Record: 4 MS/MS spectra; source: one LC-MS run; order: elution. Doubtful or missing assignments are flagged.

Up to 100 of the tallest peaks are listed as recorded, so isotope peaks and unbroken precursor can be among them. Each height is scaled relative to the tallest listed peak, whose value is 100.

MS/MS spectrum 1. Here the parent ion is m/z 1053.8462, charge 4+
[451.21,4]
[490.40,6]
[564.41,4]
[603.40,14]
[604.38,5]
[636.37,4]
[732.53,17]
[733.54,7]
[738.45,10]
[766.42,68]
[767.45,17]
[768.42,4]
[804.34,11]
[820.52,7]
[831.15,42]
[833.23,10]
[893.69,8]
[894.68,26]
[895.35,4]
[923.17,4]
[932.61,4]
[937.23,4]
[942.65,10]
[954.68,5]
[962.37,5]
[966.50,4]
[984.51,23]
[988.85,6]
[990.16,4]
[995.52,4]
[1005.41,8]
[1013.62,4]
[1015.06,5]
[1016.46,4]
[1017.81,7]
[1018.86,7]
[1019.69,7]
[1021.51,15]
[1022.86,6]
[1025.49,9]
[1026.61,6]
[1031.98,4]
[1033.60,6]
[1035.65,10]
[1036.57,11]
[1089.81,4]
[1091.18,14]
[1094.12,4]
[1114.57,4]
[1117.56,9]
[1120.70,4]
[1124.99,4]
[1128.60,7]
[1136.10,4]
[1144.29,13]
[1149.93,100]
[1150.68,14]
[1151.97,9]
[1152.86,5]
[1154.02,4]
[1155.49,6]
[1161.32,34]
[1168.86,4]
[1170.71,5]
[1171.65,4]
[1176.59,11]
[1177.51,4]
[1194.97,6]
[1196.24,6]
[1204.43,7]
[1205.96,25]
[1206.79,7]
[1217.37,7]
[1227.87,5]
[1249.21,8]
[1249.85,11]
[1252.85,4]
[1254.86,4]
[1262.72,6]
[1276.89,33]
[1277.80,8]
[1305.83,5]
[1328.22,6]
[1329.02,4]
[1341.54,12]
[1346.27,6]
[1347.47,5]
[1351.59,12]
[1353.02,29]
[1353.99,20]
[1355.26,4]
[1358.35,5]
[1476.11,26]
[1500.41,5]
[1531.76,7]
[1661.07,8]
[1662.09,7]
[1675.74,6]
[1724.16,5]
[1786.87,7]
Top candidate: [+304.2071]-ANLYPPSNTPGDALSPGGGLRPN[+0.9840]GQTK[+304.2071]PLPALK[+304.2071] (prob. 0.98)
Elemental formula: C170[13C]21H310N44[15N]6O55
Monoisotopic mass: 4211.3524 Da
Organism: Homo sapiens
Peak labels: 1149.93 [y29³⁺], 766.42 [b4], 831.15 [y10²⁺], 1161.32 [b29³⁺], 1276.89 [b23²⁺], 1476.11 [y24²⁺ or y8], 894.68 [y21³⁺], 1205.96 [y18²⁺], 984.51 [y24³⁺], 732.53 [y4], 767.45 [b4+i], 603.40 [b3], 1091.18 [b27³⁺ or y15-H2O²⁺], 1341.54 [y21²⁺], 804.34 [y18³⁺], 833.23 [y19³⁺], 942.65 [y6], 738.45 [a4 or y8²⁺], 1117.56 [y28³⁺ or b28-H2O³⁺], 1249.21 [y19²⁺], 1661.07 [y10], 733.54 [y4+i], 1531.76 [b12], 1662.09 [y10+i], 1262.72 [b9], 490.40 [b2], 604.38 [b3+i], 1724.16 [y29²⁺], 1170.71 [b21²⁺], 564.41 [y2]

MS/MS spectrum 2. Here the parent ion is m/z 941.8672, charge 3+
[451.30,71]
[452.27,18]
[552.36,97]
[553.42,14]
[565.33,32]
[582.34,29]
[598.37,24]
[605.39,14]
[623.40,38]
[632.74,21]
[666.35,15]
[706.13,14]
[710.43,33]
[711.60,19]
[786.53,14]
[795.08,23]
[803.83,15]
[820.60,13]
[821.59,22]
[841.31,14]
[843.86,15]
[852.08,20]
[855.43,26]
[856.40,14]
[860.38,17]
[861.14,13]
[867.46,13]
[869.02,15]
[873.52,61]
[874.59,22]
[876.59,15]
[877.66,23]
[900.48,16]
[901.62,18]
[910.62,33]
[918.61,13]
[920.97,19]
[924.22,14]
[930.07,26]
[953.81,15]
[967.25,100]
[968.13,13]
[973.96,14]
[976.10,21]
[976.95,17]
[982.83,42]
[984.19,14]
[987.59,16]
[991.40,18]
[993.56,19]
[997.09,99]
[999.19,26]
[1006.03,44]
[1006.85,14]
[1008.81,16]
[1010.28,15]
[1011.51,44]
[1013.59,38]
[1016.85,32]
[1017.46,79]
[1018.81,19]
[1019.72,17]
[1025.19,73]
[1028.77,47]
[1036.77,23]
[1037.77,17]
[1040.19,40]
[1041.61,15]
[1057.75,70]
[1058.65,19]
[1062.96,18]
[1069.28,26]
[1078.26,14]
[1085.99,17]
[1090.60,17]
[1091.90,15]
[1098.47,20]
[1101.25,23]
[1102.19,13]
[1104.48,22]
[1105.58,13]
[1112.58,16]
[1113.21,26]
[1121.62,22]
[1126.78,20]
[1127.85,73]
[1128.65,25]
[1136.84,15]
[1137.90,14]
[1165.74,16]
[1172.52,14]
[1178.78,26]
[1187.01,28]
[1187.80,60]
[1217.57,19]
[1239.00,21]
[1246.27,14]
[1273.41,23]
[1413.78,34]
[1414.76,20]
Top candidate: GAILNISSGSGM[+15.9949]LPVPLLTIYSATK[+304.2071] (prob. 0.99)
Elemental formula: C121[13C]7H216N28[15N]2O38S
Monoisotopic mass: 2822.5788 Da
Organism: Homo sapiens
Peak labels: 967.25 [b20-H2O²⁺], 552.36 [y2], 1127.85 [b23-H2O²⁺], 451.30 [y1], 1057.75 [b21²⁺], 873.52 [y5], 1006.03 [y16²⁺], 623.40 [y3], 1413.78 [b15], 710.43 [y4], 910.62 [b19-H2O²⁺], 565.33 [b6-NH3], 582.34 [b6], 1101.25 [b22²⁺], 874.59 [y5+i], 1121.62 [y19²⁺], 1104.48 [b12], 976.10 [b20²⁺], 1414.76 [b15+i], 711.60 [y4+i], 1217.57 [b13], 900.48 [b10], 869.02 [b18²⁺], 1136.84 [b23²⁺], 605.39 [y3-H2O], 553.42 [y2+i], 1078.26 [y18²⁺], 1105.58 [b12+i]

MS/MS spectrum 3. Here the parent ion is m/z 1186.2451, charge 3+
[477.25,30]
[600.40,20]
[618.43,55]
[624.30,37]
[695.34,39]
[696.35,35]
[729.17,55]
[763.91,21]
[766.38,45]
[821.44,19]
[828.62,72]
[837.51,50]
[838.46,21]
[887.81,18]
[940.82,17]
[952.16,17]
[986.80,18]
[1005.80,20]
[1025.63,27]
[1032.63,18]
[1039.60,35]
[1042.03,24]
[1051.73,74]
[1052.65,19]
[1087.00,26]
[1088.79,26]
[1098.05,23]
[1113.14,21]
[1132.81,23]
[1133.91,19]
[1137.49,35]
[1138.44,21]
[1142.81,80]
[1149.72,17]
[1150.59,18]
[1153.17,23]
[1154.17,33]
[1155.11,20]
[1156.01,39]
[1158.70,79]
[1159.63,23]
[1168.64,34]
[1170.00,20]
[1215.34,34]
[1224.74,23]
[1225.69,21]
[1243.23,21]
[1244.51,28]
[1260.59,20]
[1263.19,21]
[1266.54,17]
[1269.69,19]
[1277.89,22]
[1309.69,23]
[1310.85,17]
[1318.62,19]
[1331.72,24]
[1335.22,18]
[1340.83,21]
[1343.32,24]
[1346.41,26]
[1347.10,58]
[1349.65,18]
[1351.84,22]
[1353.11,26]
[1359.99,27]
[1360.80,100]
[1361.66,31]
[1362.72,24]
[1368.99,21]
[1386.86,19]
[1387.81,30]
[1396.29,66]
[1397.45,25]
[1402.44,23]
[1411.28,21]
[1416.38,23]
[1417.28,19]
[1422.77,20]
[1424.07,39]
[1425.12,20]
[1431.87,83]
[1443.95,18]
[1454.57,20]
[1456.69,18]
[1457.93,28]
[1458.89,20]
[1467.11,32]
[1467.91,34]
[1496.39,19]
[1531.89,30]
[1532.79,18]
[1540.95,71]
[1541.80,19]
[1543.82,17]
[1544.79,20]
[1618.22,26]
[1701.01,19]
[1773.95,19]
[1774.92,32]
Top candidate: [+304.2071]-LTQSSGFFGN[+0.9840]LSMVTNLDDSNWAAAFSSQR (prob. 0.60); alternatively [+304.2071]-LTQSSGFFGNLSMVTNLDDSNWAAAFSSQR picked at isotope +1 (prob. 0.10); alternatively [+304.2071]-LTQSSGFFGNLSMVTN[+0.9840]LDDSNWAAAFSSQR (prob. 0.10)
A deamidated peptide is hard to tell from a heavier isotope of the unmodified one.
Organism: Homo sapiens
Peak labels (first sequence): 1360.80 [b22²⁺], 1431.87 [b24²⁺], 1540.95 [b26²⁺], 1396.29 [b23²⁺], 837.51 [y8], 766.38 [y7], 695.34 [y6], 624.30 [y5], 1137.49 [y10], 1467.11 [b25²⁺], 1774.92 [b14], 1531.89 [b26-H2O²⁺], 477.25 [y4], 1025.63 [b7], 1351.84 [b22-H2O²⁺], 838.46 [y8+i], 1138.44 [y10+i], 1422.77 [b24-H2O²⁺], 1454.57 [y13], 1544.79 [b12], 821.44 [b5], 1266.54 [y23²⁺]

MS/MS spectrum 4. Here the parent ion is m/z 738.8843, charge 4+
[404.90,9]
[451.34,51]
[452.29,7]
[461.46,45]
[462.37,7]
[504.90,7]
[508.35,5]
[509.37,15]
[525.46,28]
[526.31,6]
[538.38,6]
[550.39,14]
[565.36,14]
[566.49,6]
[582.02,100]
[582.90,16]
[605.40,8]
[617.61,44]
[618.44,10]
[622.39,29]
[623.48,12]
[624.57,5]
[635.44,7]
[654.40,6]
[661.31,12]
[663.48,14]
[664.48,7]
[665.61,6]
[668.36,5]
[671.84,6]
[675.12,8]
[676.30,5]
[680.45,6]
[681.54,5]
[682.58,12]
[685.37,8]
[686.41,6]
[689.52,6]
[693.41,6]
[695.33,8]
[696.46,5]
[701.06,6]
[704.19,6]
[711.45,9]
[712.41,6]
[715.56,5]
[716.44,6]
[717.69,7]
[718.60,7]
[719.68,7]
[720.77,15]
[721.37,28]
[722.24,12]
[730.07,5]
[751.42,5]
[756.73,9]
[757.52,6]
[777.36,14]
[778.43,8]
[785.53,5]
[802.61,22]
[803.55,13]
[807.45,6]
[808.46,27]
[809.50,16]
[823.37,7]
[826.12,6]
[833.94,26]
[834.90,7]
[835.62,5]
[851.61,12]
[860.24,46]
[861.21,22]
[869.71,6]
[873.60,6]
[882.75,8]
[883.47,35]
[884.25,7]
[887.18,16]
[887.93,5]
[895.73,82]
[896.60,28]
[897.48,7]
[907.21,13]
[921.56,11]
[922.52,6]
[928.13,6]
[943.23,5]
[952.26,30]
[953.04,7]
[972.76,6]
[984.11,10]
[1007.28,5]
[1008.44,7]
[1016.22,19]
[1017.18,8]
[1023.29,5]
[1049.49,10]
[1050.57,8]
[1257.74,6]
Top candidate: [+304.2071]-IDQFLQLADYDWMTGDLGNK[+304.2071] picked at isotope +1 (prob. 0.99)
Elemental formula: C121[13C]14H205N27[15N]4O40S
Monoisotopic mass: 2950.5032 Da
Organism: Homo sapiens
Peak labels: 582.02 [b7²⁺], 895.73 [y13²⁺], 451.34 [y1], 860.24 [y12²⁺], 461.46 [b5²⁺], 617.61 [b8²⁺], 952.26 [y14²⁺], 622.39 [y3], 808.46 [b4], 802.61 [y11²⁺], 1016.22 [y15²⁺], 809.50 [b4+i], 720.77 [y10²⁺], 565.36 [y2], 663.48 [y9²⁺], 907.21 [b12²⁺], 623.48 [y3+i], 661.31 [b3], 921.56 [b5], 1049.49 [b6], 756.73 [b10²⁺], 1050.57 [b6+i], 452.29 [y1+i], 1008.44 [y7], 922.52 [b5+i], 566.49 [y2+i]

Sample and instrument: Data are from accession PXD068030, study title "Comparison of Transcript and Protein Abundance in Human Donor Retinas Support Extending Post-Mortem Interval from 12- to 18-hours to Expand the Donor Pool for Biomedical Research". Species sampled: Homo sapiens. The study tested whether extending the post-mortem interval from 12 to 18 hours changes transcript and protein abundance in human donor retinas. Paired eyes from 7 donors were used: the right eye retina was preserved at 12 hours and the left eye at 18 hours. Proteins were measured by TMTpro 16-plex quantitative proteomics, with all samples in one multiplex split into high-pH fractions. Recorded for this sample: material: retina (macular punch inferior to fovea); mixed in multiplex: post-mortem interval 12 h and 18 h, 7 donors; fraction: high pH fraction 33% acetonitrile. Proteins were subjected to digestion with trypsin. Data were collected with CID fragmentation on Orbitrap Eclipse. Fragment m/z values are accurate only to about 0.5.